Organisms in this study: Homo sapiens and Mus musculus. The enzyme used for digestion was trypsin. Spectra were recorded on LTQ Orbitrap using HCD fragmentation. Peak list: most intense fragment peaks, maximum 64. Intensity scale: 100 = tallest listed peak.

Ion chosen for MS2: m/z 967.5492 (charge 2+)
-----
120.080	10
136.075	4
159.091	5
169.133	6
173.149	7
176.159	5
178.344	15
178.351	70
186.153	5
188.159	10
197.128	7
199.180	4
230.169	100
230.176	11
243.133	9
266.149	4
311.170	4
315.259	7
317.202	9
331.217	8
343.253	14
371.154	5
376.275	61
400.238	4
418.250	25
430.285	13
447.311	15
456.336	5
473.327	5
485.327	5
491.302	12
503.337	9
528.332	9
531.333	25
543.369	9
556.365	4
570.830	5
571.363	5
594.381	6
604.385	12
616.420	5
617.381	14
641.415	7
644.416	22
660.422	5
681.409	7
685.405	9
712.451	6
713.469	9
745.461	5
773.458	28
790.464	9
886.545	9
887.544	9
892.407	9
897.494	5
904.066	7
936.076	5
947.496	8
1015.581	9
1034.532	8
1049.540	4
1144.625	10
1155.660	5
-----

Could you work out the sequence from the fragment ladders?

Precursor m/z 967.5492 at 2+ works out to 1933.084 Da neutral mass.

y ladder (C-terminus first), start = water + proton (19.018):
y1 376.275: +357.257 = K(+229.16)
y2 491.302: +115.027 = D
y3 604.385: +113.083 = L/I
y4 790.464: +186.079 = W
Gap from the last y ion to MH+: 1143.63 = an unread stretch

From a start of one proton (1.007), the b ions read from the N-terminal end:
b1 317.202: +316.195 = S with the terminal +229.16
b2 418.250: +101.048 = T
b3 531.333: +113.083 = L/I
b4 644.416: +113.083 = L/I
b5 773.458: +129.042 = E
b6 886.545: +113.087 = L/I
b7 1015.581: +129.036 = E
b8 1144.625: +129.044 = E

The peptide that matches is [+229.1629]-STLLEIEEWLDK[+229.1629], with a calculated mass of 1933.081 Da. Caveat: nothing in these steps tells L from I.

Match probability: 99%
Fragment matches: 159.091 (W immonium), 230.169 (tag ion), 317.202 (b1), 376.275 (y1), 400.238 (b2-H2O), 418.250 (b2), 491.302 (y2), 503.337 (a3), 531.333 (b3), 604.385 (y3), 616.420 (a4), 644.416 (b4), 745.461 (a5), 773.458 (b5), 790.464 (y4), 886.545 (b6), 887.544 (b6 13C), 1015.581 (b7), 1144.625 (b8)